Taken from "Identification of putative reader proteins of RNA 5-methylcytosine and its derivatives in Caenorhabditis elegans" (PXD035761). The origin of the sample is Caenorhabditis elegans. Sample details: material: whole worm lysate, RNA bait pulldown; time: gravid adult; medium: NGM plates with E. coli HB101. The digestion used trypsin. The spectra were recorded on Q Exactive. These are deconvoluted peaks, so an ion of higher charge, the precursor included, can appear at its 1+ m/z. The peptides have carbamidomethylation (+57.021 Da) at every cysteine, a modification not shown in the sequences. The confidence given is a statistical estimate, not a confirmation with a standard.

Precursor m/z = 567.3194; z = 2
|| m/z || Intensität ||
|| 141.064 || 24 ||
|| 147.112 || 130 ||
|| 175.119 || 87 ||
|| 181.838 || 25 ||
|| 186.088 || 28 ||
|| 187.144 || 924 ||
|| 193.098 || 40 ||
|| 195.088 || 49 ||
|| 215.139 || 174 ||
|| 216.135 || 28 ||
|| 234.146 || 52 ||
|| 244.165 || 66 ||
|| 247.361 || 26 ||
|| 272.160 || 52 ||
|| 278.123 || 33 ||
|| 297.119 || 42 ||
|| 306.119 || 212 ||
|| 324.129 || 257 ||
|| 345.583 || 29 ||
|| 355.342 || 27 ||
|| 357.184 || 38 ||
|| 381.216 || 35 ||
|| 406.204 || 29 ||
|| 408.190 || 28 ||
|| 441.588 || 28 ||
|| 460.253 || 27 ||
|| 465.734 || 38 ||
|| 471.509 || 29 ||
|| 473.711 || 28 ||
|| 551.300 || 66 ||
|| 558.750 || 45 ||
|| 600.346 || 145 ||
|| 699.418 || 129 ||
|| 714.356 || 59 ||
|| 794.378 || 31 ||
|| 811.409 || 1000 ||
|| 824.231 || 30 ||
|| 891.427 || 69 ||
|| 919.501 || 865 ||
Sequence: TIGYVAERPK (secure, 99%)
Mods: none
Calculated mass: 1132.6241 Da
Precursor error: +0.2 ppm
Backbone bonds with an ion: 6 of 9
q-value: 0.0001
Stretches of unproven order: T1-I2, A6-R8
Fragment annotation: 147.11: y1, 244.17: y2, 600.35: y5, 699.42: y6, 919.50: y8, 460.25: y8^2, 215.14: b2, 272.16: b3, 187.14: a2